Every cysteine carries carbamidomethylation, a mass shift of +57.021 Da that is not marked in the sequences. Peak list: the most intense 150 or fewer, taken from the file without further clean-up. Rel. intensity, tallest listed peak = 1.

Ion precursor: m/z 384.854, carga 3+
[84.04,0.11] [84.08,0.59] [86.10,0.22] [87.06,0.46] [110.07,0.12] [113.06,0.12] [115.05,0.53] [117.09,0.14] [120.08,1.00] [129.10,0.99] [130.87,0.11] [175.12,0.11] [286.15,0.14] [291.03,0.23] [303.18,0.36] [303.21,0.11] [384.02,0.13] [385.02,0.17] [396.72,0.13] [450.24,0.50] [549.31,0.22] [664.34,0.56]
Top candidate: GGN[+0.9840]MKDVFQR [secure]
PTMs: deamidation on N3; Cleavages seen: 7 of 9; Neutral mass: 1151.540 Da; Stretches of unproven order: N3-M4
Assignments:
  175.12 y1
  303.18 y2
  450.24 y3
  549.31 y4
  664.34 y5
  396.72 y6^2
  115.05 b2
  286.15 y2-NH3
  87.06 a2
  84.04 Imm-Q-NH3
  84.08 Imm-K-NH3
  120.08 Imm-F

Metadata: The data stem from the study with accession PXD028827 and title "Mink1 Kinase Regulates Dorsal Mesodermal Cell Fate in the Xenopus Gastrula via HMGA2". Organism(s): Xenopus tropicalis. Conditions of this sample: material: whole embryo lysate, soluble fraction; genotype: wild type; treatment: uninjected control; time: stage 11.5. Recorded on LTQ Orbitrap Elite.